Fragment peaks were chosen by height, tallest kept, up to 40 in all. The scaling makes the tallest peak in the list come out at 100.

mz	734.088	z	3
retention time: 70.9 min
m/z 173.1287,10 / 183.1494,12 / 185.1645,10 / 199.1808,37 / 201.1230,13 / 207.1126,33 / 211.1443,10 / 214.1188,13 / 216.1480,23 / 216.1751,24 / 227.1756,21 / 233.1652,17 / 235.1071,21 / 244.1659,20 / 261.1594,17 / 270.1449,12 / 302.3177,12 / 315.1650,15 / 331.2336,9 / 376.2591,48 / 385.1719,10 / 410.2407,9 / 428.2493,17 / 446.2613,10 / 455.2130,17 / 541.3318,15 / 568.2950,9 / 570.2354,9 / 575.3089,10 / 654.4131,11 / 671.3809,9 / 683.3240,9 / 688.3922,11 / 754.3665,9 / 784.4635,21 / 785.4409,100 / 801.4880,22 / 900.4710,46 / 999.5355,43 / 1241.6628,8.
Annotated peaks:
y3 +LAK: 331.2336
y4 +D: 446.2613
y5 +E: 575.3089
y6 +L: 688.3922
y7 +P: 785.4409
y8 +D: 900.4710
y9 +V: 999.5355
b2 +LL: 227.1756
b4 +NS: 428.2493
b5 +L: 541.3318
b6 +I: 654.4131
b7 +F: 801.4880
y2-NH3: 201.1230
b4-H2O: 410.2407
b7-NH3: 784.4635
a2: 199.1808
internal PL-CO: 183.1494
internal PL: 211.1443
internal IF-CO: 233.1652
internal IF: 261.1594
internal LNS: 315.1650
internal DPLE: 455.2130
internal PLEDL: 568.2950
Leading candidate: LLNSLIFLSSLVDPLEDLAK (99%)
Share of listed intensity explained: 64%
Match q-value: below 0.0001
Measured neutral mass: 2199.242 Da

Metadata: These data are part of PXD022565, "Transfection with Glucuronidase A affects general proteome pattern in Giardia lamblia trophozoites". The sample under study is from Giardia duodenalis assemblage B. Conditions of this sample: strain: WBC6; material: trophozoites; genotype: wild type (untransfected); medium: modified TYI-S-33. Peptides were generated by digestion with trypsin. Note that the data were acquired on Q Exactive HF with HCD fragmentation.